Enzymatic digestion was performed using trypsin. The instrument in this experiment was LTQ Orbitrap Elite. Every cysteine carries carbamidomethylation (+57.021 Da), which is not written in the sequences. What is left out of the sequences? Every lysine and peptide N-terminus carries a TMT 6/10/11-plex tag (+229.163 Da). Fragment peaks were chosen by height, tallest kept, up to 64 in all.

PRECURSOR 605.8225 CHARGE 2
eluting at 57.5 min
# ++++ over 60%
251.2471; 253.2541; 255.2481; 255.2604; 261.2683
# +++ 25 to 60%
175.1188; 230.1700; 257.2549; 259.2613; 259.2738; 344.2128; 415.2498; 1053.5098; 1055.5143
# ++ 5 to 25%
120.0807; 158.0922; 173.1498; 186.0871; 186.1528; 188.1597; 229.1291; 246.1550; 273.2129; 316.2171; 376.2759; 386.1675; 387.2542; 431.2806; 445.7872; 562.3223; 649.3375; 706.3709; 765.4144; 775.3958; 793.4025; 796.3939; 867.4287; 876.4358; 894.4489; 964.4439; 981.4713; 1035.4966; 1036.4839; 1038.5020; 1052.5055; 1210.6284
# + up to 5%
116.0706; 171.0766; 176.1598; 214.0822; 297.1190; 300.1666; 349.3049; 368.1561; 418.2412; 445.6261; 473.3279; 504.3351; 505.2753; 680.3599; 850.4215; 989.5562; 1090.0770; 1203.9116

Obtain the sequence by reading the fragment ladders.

The uncharged mass of the precursor at m/z 605.8225 (2+) is 1209.630 Da.

y series | from C-terminus | start H2O + H+ (19.018):
y1 175.1188: +156.1010 = R
y2 246.1550: +71.0362 = A
y4 418.2412: +172.0862 = tentatively A + T, order unknown
y5 505.2753: +87.0341 = S
y? 796.3939: +291.1186 = tentatively Q + Y, order unknown
y? 867.4287: +71.0348 = A
End of the y ladder to MH+: 343.21 = N with the terminal +229.16

b ladder as read from the N-terminus, with a proton (1.007) as the base:
b1 344.2128: +343.2055 = N with the terminal +229.16
b2 415.2498: +71.0370 = A
b3 562.3223: +147.0725 = F
b5 706.3709: +144.0486 = tentatively G + S, order unknown
b6 793.4025: +87.0316 = S
b7 894.4489: +101.0464 = T
End of the b ladder to MH+ - H2O: 298.18 = a gap, left open

Between the cleavages of b 894.4489 and y 246.1550, by the precursor mass: 71.04 = A

The steps fix NAF<gap 144.0486>STAAR, where a mass stands for residues that they leave open.

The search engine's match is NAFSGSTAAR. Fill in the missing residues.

SG accounts for the 144.0486 gap (calc. 144.053).
Its calculated mass is 1209.630 Da, and the precursor gives 1209.630.

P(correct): 99%
Matched peaks: imm(F) = 120.0807 | y(1)-NH3+ = 158.0922 | y(1)+ = 175.1188 | y(2)-NH3+ = 229.1291 | whole tag = 230.1700 | y(2)+ = 246.1550 | y(3)-NH3+ = 300.1666 | a(1)+ = 316.2171 | b(1)+ = 344.2128 | a(2)+ = 387.2542 | b(2)+ = 415.2498 | y(4)+ = 418.2412 | y(5)+ = 505.2753 | b(3)+ = 562.3223 | b(5)+ = 706.3709 | b(6)-H2O+ = 775.3958 | b(6)+ = 793.4025 | y(8)+ = 796.3939 | y(9)+ = 867.4287 | b(7)-H2O+ = 876.4358 | b(7)+ = 894.4489 | precursor+ = 1210.6284